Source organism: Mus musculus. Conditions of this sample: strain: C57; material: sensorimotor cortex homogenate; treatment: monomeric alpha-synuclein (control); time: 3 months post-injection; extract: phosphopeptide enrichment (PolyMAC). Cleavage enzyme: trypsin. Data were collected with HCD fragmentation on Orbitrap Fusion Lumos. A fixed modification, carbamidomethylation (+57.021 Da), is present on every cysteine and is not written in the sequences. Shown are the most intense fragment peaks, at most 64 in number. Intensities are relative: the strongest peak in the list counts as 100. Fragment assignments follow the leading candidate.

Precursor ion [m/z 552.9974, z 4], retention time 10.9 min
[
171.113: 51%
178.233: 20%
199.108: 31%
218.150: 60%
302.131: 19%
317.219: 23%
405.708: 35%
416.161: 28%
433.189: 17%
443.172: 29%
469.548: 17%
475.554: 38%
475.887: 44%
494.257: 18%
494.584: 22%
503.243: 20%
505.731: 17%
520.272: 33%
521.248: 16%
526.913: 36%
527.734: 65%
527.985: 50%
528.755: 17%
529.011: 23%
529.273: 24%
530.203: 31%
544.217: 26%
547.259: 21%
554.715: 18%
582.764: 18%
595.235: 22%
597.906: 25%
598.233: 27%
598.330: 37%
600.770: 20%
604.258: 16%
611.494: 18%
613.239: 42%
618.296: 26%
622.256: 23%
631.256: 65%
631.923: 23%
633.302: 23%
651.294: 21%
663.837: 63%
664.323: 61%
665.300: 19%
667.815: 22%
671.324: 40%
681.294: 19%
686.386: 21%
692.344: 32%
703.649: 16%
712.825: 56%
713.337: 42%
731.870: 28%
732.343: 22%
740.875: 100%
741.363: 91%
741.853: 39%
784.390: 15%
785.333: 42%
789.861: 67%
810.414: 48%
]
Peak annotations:
| m/z | ion |
|---|---|
| 218.150 | y2 +AK |
| 317.219 | y3 +V |
| 598.330 | y6 +SGH |
| 810.414 | y8 +PD |
| 405.708 | y8++ |
| 712.825 | y13++ |
| 475.554 | y13+++ |
| 789.861 | y15++ +PG |
| 526.913 | y15+++ |
| 527.734 | y20++++ |
| 199.108 | b2 +TP |
| 416.161 | b4 +GC |
| 544.217 | b5 +Q |
| 631.256 | b6 +S |
| 785.333 | b8 +PG |
| 663.837 | y13-H3PO4++ |
| 692.344 | y14-H3PO4++ |
| 732.343 | y14-H2O++ |
| 740.875 | y15-H3PO4++ |
| 784.390 | y16-H3PO4++ |
| 613.239 | b6-H2O |
| 651.294 | b13-H3PO4++ |
| 171.113 | a2 |
| 443.172 | int(PGCQ) |
| 530.203 | int(PGCQS) |
| 475.887 | y13+++ iso1 |
| 527.985 | y20++++ iso1 |
Candidate peptides:
  TPGCQSPGPGHRS[+79.9663]PDSGHVAK - very high
Modifications: phosphorylation on S13
Precursor mass error: +3.3 ppm
Cleavages seen: 10 of 20
Protein match: Axin-1 (Axin1, O35625)
Position in protein: 480-500
Organism: Mus musculus
Observed mass: 2207.960 Da
Order not shown by the fragments: G3-C4, P7-G8, P9-S13, P14-D15, S16-H18, A20-K21